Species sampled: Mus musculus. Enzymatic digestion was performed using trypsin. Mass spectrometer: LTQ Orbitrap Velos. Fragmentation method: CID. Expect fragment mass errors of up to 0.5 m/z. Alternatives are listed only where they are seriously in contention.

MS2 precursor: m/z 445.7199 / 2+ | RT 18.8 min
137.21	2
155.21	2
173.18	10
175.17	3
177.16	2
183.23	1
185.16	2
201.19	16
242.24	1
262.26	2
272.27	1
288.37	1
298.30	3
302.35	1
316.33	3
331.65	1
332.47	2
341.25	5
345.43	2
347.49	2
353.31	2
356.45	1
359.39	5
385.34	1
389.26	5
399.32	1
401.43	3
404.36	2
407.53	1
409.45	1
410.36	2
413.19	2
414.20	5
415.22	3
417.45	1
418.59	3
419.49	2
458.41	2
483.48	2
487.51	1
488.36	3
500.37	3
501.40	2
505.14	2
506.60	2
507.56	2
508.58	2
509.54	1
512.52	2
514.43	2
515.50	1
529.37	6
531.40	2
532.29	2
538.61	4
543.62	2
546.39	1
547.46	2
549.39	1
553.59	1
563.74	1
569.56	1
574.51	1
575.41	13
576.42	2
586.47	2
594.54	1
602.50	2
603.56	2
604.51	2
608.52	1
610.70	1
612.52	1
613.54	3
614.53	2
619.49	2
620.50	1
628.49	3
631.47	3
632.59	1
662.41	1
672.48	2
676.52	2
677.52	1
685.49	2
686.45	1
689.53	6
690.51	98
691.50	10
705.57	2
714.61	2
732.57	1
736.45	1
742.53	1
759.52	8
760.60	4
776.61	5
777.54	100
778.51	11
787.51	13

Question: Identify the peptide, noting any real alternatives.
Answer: ISSDESPR, probability 98%

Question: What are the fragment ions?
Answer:
mz,ion
173.18,a2
175.17,y1
201.19,b2
341.25,y3-H2O
359.39,y3
488.36,y4
532.29,b5
586.47,y5-NH3
619.49,b6
690.51,y6
691.50,y6 M+1
759.52,y7-H2O
760.60,y7-H2O M+1
777.54,y7
778.51,y7 M+1